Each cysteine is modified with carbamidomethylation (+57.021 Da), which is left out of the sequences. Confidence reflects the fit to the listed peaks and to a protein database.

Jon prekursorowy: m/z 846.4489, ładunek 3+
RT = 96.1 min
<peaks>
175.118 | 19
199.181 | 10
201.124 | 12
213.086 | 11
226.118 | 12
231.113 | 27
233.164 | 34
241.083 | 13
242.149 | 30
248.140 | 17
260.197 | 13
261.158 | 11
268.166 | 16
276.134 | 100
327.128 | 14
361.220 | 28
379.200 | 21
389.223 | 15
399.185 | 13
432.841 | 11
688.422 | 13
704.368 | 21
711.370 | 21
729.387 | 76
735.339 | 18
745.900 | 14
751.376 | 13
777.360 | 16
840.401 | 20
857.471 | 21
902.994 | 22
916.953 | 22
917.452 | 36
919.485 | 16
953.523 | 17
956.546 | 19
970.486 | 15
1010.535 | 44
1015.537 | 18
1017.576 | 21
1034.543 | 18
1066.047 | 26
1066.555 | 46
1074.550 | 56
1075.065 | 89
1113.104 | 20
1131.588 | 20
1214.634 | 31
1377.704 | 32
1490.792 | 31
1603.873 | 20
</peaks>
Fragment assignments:
ion	m/z
y1	175.12
y6	729.39
y7	857.47
y8	956.55
y10	1214.63
y11	1377.70
y12	1490.79
y12++	745.90
y13	1603.87
y17++	1010.54
y18++	1074.55
b3	276.13
b4	389.22
b19++	1066.56
y6-H2O	711.37
y18-NH3++	1066.05
a3	248.14
a4	361.22
int SL	201.12
int FI-CO	233.16
int IQ	242.15
int FI	261.16
Best hit: AGFIQDTSLILYEEVKPNLTER with an M+1 precursor 65% or AGFIQ(deam)DTSLILYEEVKPNLTER 20%
A deamidated peptide is hard to tell from a heavier isotope of the unmodified one.
Source protein: Ubiquitin carboxyl-terminal hydrolase 7 (Usp7, Q6A4J8); Position in protein: 725-746; Protein's organism: Mus musculus

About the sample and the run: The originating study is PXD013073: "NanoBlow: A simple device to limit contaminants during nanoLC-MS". Sampled organism(s): Mus musculus. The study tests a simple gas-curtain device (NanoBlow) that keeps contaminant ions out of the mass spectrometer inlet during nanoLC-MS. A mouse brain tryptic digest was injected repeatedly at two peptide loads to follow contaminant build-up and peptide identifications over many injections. Experimental condition: material: brain tryptic digest; dose: 100 ng peptide injected. Enzyme used for proteolysis: trypsin. These are HCD spectra acquired on Q Exactive.